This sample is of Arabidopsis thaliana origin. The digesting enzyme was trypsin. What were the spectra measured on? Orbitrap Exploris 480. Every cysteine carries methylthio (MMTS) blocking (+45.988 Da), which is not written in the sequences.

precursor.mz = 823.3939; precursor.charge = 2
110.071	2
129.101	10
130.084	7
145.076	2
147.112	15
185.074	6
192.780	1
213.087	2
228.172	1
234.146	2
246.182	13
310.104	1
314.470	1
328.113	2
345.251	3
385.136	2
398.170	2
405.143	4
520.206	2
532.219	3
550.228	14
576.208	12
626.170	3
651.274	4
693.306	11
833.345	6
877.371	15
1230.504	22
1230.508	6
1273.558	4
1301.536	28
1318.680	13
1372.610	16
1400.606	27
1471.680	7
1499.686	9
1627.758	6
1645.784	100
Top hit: (+26.02)-EGDGYERPNEGAVVK
Assignment confidence: 0.85
Runners-up: something unlisted, probability 0.15
Modified residues: an acetaldehyde adduct on the N-terminus; Calculated monoisotopic mass: 1644.7744 Da; Matched intensity: 76%; Bonds covered: 8 of 14; Precursor neutral mass: 1644.773 Da; Order not fixed by the main ion series: E1-G2, Y5-R7, P8-G11
Fragment matches:
110.071	2 [unassigned]
129.101	10 [y1-H2O]
130.084	7 [y1-NH3]
145.076	2 [unassigned]
147.112	15 [y1]
185.074	6 [unassigned]
192.780	1 [unassigned]
213.087	2 [b2]
228.172	1 [y2-H2O]
234.146	2 [unassigned]
246.182	13 [y2]
310.104	1 [b3-H2O]
314.470	1 [unassigned]
328.113	2 [b3]
345.251	3 [y3]
385.136	2 [b4]
398.170	2 [internal-PNEG]
405.143	4 [unassigned]
520.206	2 [unassigned]
532.219	3 [unassigned]
550.228	14 [unassigned]
576.208	12 [unassigned]
626.170	3 [unassigned]
651.274	4 [b12^2]
693.306	11 [unassigned]
833.345	6 [b7]
877.371	15 [unassigned]
1230.504	22 [b11]
1230.508	6 [unassigned]
1273.558	4 [unassigned]
1301.536	28 [b12]
1318.680	13 [y12]
1372.610	16 [a13]
1400.606	27 [b13]
1471.680	7 [a14]
1499.686	9 [b14]
1627.758	6 [unassigned]
1645.784	100 [parent]